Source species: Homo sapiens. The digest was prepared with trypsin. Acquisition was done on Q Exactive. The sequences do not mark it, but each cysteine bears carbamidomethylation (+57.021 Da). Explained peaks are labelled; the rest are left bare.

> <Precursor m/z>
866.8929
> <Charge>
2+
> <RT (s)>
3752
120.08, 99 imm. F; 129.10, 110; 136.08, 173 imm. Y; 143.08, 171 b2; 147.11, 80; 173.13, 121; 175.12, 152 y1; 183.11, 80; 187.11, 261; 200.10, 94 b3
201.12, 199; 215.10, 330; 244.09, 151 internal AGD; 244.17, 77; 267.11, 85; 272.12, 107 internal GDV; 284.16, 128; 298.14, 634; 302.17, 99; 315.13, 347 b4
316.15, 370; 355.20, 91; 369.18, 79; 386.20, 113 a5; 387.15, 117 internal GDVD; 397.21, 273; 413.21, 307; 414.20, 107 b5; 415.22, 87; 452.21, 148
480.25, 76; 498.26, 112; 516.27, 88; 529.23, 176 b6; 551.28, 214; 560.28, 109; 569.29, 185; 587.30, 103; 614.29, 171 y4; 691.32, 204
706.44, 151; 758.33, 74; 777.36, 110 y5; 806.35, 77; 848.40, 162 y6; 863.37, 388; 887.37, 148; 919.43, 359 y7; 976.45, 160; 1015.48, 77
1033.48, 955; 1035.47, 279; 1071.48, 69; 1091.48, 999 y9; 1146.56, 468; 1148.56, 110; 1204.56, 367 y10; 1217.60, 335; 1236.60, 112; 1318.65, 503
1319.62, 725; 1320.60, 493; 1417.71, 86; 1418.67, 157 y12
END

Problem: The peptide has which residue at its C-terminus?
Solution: R, arginine.

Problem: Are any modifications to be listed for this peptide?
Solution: No, nothing to report.

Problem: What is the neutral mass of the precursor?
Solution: (m/z − 1.00728) × 2 = 1731.771 Da.

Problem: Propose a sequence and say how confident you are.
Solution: AAGDVDIGDAAYYFER
Certainty: very strong
Other contenders: none

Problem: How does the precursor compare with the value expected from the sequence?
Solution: Calculated m/z: 866.8943; error: -1.6 ppm.

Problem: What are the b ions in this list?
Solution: b2, b3, b4, b5 and b6.

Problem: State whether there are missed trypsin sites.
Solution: No.

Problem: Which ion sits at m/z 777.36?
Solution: m/z 777.36, ion y5, the last 5 residues (YYFER), charge 1+.